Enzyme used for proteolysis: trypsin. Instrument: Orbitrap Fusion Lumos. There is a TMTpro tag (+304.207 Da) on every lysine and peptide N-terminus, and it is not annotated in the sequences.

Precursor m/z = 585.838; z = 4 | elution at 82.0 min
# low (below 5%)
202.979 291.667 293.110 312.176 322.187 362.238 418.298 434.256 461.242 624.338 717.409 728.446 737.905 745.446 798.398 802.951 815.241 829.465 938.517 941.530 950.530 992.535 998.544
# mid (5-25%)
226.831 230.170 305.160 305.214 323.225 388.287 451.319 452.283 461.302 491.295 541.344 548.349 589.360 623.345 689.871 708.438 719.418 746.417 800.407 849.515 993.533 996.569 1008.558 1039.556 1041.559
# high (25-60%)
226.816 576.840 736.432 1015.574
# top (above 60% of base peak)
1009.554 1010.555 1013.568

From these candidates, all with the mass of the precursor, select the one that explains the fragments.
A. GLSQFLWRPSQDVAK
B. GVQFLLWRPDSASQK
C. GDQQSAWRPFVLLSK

B, that is, GVQFLLWRPDSASQK.

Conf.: very high
Identified fragments: cleaved tag (305.21), b1 (362.24), y1 (451.32), b2 (461.30), b3 (589.36), y9^2 (689.87), a4 (708.44), b4 (736.43), y10-NH3^2 (737.91), y10^2 (746.42), y11^2 (802.95), b12-NH3^2 (829.47), b5 (849.52)